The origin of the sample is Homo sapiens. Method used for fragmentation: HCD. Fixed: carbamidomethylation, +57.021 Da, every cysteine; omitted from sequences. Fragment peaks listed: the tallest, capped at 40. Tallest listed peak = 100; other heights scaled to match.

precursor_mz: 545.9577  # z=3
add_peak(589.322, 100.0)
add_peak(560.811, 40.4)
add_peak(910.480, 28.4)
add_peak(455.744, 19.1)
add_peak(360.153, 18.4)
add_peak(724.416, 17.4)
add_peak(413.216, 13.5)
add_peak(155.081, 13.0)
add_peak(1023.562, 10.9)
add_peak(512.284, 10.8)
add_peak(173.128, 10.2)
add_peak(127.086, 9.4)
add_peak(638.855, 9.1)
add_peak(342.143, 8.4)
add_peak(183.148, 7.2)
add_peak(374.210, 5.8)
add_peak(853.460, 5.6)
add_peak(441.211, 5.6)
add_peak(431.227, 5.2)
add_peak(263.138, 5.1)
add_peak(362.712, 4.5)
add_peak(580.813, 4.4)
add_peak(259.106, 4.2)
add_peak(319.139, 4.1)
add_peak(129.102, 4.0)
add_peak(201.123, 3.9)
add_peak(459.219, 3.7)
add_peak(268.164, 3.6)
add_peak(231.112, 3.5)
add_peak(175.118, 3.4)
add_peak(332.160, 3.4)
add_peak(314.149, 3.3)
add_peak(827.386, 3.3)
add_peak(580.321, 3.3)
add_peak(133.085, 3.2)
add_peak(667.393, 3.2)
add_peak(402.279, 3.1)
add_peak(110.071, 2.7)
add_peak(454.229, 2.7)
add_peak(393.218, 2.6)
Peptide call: [-17.0265]-QFTVGPLGEGGAHKVR
Match confidence: 99%
PTMs: cyclisation to pyroglutamate on the N-terminus; Calculated monoisotopic mass: 1634.8529 Da; Bonds covered: 11 of 15; Neutral mass: 1634.851 Da; Residues the ladder does not order: Q1-F2, G11-H13, K14-V15
Fragment assignments:
Imm-H	110.071
internal GP-CO	127.086
internal GP	155.081
internal TV-CO	173.128
y1	175.118
internal TV	201.123
a2	231.112
b2	259.106
internal GPL	268.164
a3	332.160
b3-H2O	342.143
b3	360.153
y7++	362.712
y3	402.279
a4	431.227
b4-H2O	441.211
internal PLGEG	454.229
y9++	455.744
b4	459.219
y10++	512.284
y11++	560.811
y12-H2O++	580.321
y12-NH3++	580.813
y12++	589.322
y13++	638.855
y6	667.393
y7	724.416
y8	853.460
y9	910.480
y10	1023.562